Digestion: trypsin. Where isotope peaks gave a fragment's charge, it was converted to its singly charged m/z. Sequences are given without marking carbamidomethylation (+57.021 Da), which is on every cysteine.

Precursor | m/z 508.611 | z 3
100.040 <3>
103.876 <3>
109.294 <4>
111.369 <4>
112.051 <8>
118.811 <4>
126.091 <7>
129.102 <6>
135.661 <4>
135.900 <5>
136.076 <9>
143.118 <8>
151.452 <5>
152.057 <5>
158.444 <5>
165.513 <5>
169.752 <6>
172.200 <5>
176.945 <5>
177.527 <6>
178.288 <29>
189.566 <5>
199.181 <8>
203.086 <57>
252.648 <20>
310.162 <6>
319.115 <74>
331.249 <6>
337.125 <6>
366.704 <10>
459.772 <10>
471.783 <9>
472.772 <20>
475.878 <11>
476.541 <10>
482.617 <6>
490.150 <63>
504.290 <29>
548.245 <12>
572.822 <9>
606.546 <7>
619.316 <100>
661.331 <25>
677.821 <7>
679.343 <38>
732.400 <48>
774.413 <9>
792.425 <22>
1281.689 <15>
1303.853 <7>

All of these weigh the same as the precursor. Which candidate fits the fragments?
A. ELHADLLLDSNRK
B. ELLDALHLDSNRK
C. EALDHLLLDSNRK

Answer: A
b and y ions that find a matching peak: 10 for A, 8 for B and 8 for C.

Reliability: high, 99%
Fragment ions:
y4 504.290
y4^2 252.648
y5 619.316
y5^2 310.162
y6 732.400
y6^2 366.704
y10^2 572.822
y11 1281.689
b6 679.343
b7 792.425
y1-18 129.102
b5-18 548.245
b6-18 661.331
b7-18 774.413